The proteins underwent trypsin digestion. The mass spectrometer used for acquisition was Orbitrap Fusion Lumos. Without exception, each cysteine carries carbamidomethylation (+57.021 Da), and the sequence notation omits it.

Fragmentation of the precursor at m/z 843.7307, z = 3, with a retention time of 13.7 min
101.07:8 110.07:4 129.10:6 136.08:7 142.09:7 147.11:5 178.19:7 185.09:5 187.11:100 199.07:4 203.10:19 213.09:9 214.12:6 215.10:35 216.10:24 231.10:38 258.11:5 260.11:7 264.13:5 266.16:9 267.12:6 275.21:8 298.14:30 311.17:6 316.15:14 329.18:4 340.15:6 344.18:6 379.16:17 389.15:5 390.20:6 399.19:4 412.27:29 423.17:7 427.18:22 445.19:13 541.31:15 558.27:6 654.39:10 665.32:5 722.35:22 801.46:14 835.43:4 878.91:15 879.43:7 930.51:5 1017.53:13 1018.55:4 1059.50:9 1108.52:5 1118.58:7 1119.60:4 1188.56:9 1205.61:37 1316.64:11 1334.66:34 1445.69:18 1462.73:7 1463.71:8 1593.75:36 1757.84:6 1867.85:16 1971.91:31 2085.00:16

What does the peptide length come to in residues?
Number of residues: 21.

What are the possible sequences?
DVTELSQYMQESTSEFLEHKK (confident)

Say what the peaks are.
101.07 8 immonium Q
110.07 4 immonium H
129.10 6 y(1)-H2O
136.08 7 immonium Y
142.09 7 ?
147.11 5 y(1)
178.19 7 ?
185.09 5 ?
187.11 100 a(2)
199.07 4 ?
203.10 19 int(TE-CO)
213.09 9 int(TE-H2O)
214.12 6 ?
215.10 35 b(2)
216.10 24 int(SQ)
231.10 38 int(TE)
258.11 5 int(QE)
260.11 7 int(MQ)
264.13 5 ?
266.16 9 int(HK)
267.12 6 ?
275.21 8 y(2)
298.14 30 b(3)-H2O
311.17 6 int(LSQ-H2O)
316.15 14 b(3)
329.18 4 int(LSQ)
340.15 6 ?
344.18 6 int(TEL)
379.16 17 int(SQY)
389.15 5 int(MQE)
390.20 6 int(EFL)
399.19 4 ?
412.27 29 y(3)
423.17 7 int(QYM)
427.18 22 b(4)-H2O
445.19 13 b(4)
541.31 15 y(4)
558.27 6 b(5)
654.39 10 y(5)
665.32 5 ?
722.35 22 ?
801.46 14 y(6)
835.43 4 ?
878.91 15 y(14)++
879.43 7 ?
930.51 5 y(7)
1017.53 13 y(8)
1018.55 4 ?
1059.50 9 ?
1108.52 5 ?
1118.58 7 y(9)
1119.60 4 ?
1188.56 9 ?
1205.61 37 y(10)
1316.64 11 y(11)-H2O
1334.66 34 y(11)
1445.69 18 y(12)-NH3
1462.73 7 y(12)
1463.71 8 ?
1593.75 36 y(13)
1757.84 6 ?
1867.85 16 y(15)-NH3
1971.91 31 y(16)
2085.00 16 y(17)